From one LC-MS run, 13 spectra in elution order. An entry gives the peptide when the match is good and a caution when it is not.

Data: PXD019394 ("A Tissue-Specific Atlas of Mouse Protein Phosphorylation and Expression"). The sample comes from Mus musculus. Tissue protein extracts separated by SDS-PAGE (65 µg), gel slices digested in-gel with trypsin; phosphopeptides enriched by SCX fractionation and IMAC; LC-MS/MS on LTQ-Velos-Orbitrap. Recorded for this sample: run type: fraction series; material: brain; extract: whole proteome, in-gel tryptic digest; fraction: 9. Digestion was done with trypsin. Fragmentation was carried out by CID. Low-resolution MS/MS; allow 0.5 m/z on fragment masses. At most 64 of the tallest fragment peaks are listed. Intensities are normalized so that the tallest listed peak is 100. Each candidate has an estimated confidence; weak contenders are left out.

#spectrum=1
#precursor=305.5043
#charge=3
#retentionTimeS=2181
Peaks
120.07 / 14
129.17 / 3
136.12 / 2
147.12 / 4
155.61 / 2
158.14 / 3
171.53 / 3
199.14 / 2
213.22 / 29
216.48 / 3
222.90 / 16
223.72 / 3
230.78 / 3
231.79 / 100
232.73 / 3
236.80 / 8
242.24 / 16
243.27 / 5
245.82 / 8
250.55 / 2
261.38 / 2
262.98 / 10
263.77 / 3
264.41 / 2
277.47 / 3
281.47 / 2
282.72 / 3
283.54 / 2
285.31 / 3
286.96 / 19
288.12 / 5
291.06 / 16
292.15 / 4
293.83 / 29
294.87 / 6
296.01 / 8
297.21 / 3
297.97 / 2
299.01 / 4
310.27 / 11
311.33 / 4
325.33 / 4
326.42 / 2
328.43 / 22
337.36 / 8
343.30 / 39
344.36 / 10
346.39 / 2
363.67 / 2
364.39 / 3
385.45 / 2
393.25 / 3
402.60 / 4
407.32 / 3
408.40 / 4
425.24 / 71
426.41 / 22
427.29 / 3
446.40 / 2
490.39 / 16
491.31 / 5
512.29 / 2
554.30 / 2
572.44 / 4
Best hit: KLTFDYK 99%
Theoretical neutral mass: 913.4909 Da
Peaks accounted for: imm(F) at 120.07, y1-H2O at 129.17, imm(Y) at 136.12, y1 at 147.12, y3++ at 213.22, b4-H2O++ at 236.80, b2 at 242.24, b4++ at 245.82, y4++ at 286.96, y2 at 310.27, y5-H2O++ at 328.43, y5++ at 337.36, b3 at 343.30, y3 at 425.24, y3 M+1 at 426.41, b4 at 490.39, b4 M+1 at 491.31

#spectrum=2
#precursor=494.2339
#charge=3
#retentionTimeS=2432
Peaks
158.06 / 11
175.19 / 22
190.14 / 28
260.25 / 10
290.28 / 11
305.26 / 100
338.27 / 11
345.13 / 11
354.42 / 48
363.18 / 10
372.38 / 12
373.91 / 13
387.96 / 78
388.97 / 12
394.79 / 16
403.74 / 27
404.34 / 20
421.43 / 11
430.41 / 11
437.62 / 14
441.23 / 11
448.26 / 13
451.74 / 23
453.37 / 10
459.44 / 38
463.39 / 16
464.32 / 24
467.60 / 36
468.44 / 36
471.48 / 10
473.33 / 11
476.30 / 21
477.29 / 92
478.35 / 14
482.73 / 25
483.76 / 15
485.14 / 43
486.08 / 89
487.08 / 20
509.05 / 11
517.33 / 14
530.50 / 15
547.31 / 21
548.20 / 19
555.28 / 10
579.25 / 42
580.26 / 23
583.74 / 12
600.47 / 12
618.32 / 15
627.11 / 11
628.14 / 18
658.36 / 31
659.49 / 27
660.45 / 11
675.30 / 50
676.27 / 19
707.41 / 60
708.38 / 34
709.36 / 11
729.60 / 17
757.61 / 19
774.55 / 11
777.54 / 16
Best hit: LGNYVGAVQDC[Carbamidomethyl]ER 99%
Theoretical neutral mass: 1479.6776 Da
Peaks accounted for: y1 at 175.19, b7++ at 338.27, y5++ at 354.42, b8++ at 387.96, y6++ at 403.74, b4 at 448.26, b9++ at 451.74, y3 at 464.32, y8++ at 467.60, y9++ at 517.33, b5 at 547.31, y4 at 579.25, b7 at 675.30, b7 M+1 at 676.27, y5 at 707.41, y5 M+1 at 708.38, b8 at 774.55

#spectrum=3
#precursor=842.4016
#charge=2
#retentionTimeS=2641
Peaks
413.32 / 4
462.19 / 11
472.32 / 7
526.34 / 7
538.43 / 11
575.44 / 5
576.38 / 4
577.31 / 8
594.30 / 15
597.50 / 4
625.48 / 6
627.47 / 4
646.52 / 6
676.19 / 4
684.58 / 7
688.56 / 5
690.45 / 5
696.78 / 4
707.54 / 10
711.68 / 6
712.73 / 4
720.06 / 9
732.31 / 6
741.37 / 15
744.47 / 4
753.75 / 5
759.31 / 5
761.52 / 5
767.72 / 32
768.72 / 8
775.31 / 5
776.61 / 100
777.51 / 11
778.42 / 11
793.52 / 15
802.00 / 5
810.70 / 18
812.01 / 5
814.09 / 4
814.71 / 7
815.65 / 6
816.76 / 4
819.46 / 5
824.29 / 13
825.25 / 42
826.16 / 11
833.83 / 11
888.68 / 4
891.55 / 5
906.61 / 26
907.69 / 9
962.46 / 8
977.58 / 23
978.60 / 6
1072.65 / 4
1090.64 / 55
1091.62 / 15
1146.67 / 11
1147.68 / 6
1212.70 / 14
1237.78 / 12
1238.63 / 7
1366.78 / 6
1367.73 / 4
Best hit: IYDVSEAKAEDTSQK 90%
Theoretical neutral mass: 1682.7999 Da
Peaks accounted for: y11++ at 597.50, y6 or b6 at 707.54, y7 at 778.42, parent-H2O++ at 833.83, y8 or b8 at 906.61, y9 or b9 at 977.58

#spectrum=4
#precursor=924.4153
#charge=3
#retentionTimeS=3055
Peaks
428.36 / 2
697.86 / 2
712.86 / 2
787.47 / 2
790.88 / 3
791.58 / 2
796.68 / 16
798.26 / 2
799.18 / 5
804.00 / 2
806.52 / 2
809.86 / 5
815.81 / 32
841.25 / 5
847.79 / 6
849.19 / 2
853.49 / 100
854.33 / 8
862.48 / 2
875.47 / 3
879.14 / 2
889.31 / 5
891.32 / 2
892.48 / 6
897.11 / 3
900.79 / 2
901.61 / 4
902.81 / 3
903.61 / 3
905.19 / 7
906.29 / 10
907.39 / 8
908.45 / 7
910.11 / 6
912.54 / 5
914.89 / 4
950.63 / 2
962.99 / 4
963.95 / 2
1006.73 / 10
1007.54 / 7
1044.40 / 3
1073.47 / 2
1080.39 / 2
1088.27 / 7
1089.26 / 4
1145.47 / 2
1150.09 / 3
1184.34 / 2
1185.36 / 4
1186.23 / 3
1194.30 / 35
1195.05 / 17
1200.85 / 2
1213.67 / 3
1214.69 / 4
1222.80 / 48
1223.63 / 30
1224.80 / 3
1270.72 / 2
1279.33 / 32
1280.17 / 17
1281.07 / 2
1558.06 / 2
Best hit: TLLGPDYSDENDYTHTSYNAMHVK 90%
Theoretical neutral mass: 2770.2181 Da
Peaks accounted for: y20+++ at 796.68, y21+++ at 815.81, y22+++ at 853.49, y7 at 862.48, y16++ at 962.99, y17++ at 1006.73, y18++ at 1088.27, y19++ at 1145.47, y20++ at 1194.30, y21++ at 1222.80, y22++ at 1279.33

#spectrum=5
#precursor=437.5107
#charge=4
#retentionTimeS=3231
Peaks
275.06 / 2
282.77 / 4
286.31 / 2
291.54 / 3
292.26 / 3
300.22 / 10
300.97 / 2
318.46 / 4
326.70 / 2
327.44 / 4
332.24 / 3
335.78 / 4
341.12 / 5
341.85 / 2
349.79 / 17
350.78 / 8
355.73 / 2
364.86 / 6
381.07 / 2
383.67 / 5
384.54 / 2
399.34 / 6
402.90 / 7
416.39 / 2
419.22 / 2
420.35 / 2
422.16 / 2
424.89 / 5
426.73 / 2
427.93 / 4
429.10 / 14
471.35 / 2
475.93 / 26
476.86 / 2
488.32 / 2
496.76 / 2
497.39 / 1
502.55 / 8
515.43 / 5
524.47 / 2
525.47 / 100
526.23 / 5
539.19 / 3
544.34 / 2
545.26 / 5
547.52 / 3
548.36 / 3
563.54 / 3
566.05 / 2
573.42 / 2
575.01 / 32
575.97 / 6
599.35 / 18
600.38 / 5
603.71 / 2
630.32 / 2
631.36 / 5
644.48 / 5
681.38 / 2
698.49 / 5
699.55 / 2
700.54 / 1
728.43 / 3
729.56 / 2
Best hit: NKLDQVVIHVGALNVK 99%
Theoretical neutral mass: 1746.0152 Da
Peaks accounted for: b5++ at 300.22, b6++ at 349.79, y9++ at 475.93, y10++ at 525.47, y11++ at 575.01, b5 at 599.35, b5 M+1 at 600.38, b6 at 698.49, b6 M+1 at 699.55

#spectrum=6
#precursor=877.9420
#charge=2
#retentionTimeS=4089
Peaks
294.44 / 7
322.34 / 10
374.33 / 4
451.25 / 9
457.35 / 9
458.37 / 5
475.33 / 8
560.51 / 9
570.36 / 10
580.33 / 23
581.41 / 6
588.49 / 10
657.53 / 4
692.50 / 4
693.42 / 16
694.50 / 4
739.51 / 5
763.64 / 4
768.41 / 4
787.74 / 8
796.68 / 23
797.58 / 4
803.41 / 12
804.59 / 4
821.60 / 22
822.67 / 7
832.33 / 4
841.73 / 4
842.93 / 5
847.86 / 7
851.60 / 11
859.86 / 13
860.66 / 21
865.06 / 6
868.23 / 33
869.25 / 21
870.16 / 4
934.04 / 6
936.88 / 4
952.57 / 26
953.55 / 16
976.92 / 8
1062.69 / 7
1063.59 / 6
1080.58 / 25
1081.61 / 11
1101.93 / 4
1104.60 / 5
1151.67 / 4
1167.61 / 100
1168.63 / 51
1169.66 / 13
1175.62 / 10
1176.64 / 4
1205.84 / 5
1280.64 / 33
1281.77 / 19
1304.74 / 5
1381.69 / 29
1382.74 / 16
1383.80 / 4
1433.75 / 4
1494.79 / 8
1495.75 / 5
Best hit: YPLTISQMQIEEFR 99%
Theoretical neutral mass: 1753.8709 Da
Peaks accounted for: y2 at 322.34, b3 at 374.33, y3 at 451.25, b4-H2O at 457.35, b4 at 475.33, a5 at 560.51, b5-H2O at 570.36, y4 at 580.33, y4 M+1 at 581.41, b5 at 588.49, b6-H2O at 657.53, y5 at 693.42, y5 M+1 at 694.50, y13-H2O++ at 787.74, y13++ at 796.68, b7 at 803.41, y6 at 821.60, y6 M+1 at 822.67, y7 at 952.57, y7 M+1 at 953.55, y8 at 1080.58, y8 M+1 at 1081.61, y9 at 1167.61, y9 M+1 at 1168.63, b10 at 1175.62, b10 M+1 at 1176.64, y10 at 1280.64, y10 M+1 at 1281.77, b11 at 1304.74, y11 at 1381.69, y11 M+1 at 1382.74, b12 at 1433.75, y12 at 1494.79, y12 M+1 at 1495.75

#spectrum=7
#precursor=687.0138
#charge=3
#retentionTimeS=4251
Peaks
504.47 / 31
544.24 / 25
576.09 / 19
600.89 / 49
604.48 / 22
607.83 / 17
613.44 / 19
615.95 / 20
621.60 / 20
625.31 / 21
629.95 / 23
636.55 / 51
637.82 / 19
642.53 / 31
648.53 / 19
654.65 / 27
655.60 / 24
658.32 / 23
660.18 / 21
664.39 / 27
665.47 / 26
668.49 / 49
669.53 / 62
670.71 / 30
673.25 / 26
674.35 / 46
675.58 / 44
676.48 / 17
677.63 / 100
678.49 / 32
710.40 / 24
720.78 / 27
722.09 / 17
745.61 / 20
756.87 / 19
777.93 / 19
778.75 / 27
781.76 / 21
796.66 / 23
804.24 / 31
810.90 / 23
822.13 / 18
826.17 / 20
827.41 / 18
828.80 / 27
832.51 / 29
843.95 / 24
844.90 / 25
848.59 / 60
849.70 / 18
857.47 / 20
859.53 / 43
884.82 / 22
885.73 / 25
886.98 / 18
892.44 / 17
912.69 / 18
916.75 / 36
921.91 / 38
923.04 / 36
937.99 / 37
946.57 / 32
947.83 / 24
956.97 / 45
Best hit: SAQGC[Carbamidomethyl]DLLQNLQNITQGAK 90%
Theoretical neutral mass: 2058.0164 Da
Peaks accounted for: y5 at 504.47, y10++ or b10++ at 544.24, b11++ at 600.89, b13++ at 722.09, y14++ or b14++ at 778.75, y8 at 859.53, b17++ at 921.91, b18++ at 956.97

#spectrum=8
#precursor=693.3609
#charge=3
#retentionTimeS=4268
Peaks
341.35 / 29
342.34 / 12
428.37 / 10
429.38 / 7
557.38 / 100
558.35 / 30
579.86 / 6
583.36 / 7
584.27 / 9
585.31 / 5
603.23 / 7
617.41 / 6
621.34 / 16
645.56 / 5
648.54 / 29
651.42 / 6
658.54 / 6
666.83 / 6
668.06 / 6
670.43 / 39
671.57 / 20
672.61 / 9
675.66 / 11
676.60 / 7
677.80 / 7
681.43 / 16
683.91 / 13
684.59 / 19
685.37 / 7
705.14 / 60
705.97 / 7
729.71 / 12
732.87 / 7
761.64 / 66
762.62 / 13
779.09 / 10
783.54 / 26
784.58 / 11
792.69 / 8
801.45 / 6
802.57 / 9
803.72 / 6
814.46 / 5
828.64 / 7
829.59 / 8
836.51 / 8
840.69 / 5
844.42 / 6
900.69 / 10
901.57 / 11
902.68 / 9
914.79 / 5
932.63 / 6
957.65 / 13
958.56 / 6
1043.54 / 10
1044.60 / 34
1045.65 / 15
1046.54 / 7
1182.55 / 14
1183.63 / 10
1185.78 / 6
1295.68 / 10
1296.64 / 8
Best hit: FSSSIVGPYDEIILPPESK 90%
Theoretical neutral mass: 2077.0619 Da
Peaks accounted for: y5 at 557.38, y5 M+1 at 558.35, b6 at 621.34, b12++ at 648.54, y6 at 670.43, y6 M+1 at 671.57, b13++ at 705.14, y13++ at 729.71, b14++ at 761.64, y14++ at 779.09, y7 at 783.54, y7 M+1 at 784.58, b11 at 1182.55, b11 M+1 at 1183.63, b12 at 1295.68, b12 M+1 at 1296.64

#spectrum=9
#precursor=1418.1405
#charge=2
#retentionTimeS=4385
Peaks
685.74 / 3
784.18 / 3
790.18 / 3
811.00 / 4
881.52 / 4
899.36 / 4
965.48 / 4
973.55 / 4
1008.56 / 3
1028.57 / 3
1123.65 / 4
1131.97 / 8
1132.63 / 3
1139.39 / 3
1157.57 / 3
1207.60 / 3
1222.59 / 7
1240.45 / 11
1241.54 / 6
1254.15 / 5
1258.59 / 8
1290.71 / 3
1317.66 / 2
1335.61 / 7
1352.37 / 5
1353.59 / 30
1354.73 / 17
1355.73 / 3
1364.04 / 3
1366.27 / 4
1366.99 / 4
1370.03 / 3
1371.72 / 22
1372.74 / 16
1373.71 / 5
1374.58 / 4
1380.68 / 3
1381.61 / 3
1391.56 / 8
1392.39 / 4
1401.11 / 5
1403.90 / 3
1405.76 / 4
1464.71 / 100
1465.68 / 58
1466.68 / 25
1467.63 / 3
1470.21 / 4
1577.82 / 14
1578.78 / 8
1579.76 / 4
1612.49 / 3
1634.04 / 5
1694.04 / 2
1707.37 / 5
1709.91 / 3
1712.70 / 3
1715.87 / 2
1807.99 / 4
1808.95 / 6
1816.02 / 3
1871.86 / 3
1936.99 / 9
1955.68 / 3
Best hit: TIDDEPVEETEIPC[Carbamidomethyl]EISELYDNPK 90%
Theoretical neutral mass: 2834.2692 Da
Peaks accounted for: b8-H2O at 881.52, b8 at 899.36, y8 at 965.48, b9 at 1028.57, y10 at 1207.60, b11-H2O at 1240.45, b11 at 1258.59, b12-H2O at 1353.59, b12-H2O M+1 at 1354.73, b12 at 1371.72, b12 M+1 at 1372.74, y12 at 1464.71, y12 M+1 at 1465.68, y13 at 1577.82, y13 M+1 at 1578.78, y15 at 1807.99, y15 M+1 at 1808.95, y16 at 1936.99

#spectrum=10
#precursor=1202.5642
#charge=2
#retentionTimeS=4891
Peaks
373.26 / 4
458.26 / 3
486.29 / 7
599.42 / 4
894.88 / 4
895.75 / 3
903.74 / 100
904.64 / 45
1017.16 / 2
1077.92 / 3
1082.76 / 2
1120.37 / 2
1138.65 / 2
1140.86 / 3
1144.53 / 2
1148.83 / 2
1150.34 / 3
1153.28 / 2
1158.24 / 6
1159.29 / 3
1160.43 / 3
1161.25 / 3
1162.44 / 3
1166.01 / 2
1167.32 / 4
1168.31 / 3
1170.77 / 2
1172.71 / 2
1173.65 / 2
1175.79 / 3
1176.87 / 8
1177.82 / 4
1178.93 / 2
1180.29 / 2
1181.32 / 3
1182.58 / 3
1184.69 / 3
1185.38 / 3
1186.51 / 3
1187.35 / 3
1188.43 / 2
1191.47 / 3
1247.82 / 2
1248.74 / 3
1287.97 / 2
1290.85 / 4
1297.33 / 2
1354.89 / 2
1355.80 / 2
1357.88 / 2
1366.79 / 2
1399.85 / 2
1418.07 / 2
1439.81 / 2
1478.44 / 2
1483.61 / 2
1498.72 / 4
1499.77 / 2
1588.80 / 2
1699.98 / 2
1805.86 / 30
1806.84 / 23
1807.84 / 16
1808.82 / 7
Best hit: [Gln->pyro-Glu]-QFNLIPPIC[Carbamidomethyl]EQAEYHMFQR 60%
Peaks accounted for: b3 at 373.26, a4 at 458.26, b4 at 486.29, b5 at 599.42, y14++ at 903.74, y11 at 1498.72, y11 M+1 at 1499.77, y14 at 1805.86, y14 M+1 at 1806.84

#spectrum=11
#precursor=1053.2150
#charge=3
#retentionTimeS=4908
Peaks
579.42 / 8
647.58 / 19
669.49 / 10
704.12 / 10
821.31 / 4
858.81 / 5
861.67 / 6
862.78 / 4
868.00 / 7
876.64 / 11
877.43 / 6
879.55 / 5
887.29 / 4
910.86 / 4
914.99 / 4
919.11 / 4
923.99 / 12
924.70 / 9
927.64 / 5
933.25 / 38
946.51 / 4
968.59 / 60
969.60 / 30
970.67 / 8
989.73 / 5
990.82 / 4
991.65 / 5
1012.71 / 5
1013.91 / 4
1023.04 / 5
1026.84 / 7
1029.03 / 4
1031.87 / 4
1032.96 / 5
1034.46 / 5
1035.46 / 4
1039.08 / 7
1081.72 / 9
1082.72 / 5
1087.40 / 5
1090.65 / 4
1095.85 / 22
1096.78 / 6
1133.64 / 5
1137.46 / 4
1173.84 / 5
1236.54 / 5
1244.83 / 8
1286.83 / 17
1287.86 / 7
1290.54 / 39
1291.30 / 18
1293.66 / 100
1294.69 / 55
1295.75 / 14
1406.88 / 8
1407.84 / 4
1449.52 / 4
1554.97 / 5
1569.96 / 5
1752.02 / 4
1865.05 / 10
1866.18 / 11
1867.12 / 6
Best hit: YLSSQPSIQKPEVFFLPDLPTTPYFSR 90%
Theoretical neutral mass: 3156.6172 Da
Peaks accounted for: b5 at 579.42, y11++ at 647.58, y5 at 669.49, y12++ at 704.12, b8 or b15++ at 876.64, b16-H2O++ at 923.99, b16++ at 933.25, y8 at 968.59, y8 M+1 at 969.60, b18++ at 1039.08, y9 at 1081.72, y9 M+1 at 1082.72, b19++ at 1095.85, y22++ at 1290.54, y11 or b23++ at 1293.66, y12 at 1406.88, y12 M+1 at 1407.84, b15 at 1752.02, b16 at 1865.05, b16 M+1 at 1866.18

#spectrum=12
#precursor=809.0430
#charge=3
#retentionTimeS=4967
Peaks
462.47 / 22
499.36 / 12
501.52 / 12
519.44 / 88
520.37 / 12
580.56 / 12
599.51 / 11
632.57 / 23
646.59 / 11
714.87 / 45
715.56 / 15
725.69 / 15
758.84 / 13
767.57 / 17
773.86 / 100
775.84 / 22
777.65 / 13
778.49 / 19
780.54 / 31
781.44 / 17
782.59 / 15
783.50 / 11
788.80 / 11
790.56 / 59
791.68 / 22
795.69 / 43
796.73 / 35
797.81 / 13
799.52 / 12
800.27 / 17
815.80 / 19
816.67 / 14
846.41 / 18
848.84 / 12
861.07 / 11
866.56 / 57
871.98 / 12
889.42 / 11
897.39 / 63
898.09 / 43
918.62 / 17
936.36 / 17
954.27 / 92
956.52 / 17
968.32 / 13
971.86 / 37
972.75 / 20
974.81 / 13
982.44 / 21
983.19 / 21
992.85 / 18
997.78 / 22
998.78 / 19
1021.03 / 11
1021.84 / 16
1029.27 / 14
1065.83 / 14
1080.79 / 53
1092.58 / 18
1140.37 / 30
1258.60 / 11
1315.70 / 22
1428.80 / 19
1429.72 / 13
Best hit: TDFYDQC[Carbamidomethyl]NDVGLMAYLGTITK 90%
Theoretical neutral mass: 2424.0977 Da
Peaks accounted for: y4 at 462.47, a4 or y9++ at 499.36, y5-H2O at 501.52, y5 at 519.44, y5 M+1 at 520.37, y6 at 632.57, b12++ at 714.87, y7-H2O at 777.65, b13++ at 780.54, y7 at 795.69, y8 at 866.56, b15++ at 897.39, b16++ at 954.27, y9 at 997.78, b19-H2O++ at 1080.79, b20++ at 1140.37, b10 at 1258.60, b11 at 1315.70, b12 at 1428.80, b12 M+1 at 1429.72

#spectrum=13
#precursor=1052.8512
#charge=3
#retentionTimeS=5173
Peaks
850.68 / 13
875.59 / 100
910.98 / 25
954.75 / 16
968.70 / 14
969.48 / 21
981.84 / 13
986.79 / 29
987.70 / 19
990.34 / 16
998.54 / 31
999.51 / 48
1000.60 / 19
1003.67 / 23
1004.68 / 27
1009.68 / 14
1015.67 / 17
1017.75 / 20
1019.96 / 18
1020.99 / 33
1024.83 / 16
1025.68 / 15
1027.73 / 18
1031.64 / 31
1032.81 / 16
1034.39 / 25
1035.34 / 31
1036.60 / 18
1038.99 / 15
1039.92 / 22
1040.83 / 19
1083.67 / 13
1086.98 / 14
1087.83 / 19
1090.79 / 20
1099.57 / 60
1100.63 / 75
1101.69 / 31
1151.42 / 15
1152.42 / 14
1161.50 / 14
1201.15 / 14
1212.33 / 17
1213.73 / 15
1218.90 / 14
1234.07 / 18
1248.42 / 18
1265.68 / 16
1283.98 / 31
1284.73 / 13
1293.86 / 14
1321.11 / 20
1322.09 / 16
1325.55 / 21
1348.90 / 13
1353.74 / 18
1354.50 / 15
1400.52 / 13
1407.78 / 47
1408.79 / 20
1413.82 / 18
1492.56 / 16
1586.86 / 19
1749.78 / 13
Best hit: SLLVVHFWAPWAPQC[Carbamidomethyl]VQM[Oxidation]NDVMAELAK 85% / SLLVVHFWAPWAPQC[Carbamidomethyl]VQMNDVM[Oxidation]AELAK 5%
These differ only in where the modification sits.
Theoretical neutral mass: 3155.5395 Da
Peaks accounted for (first sequence): y15++ at 875.59, y16++ at 910.98, y9 at 990.34, b21++ or y11-NH3 at 1248.42, y11 at 1265.68, b12 at 1407.78, b12 M+1 at 1408.79, y15 at 1749.78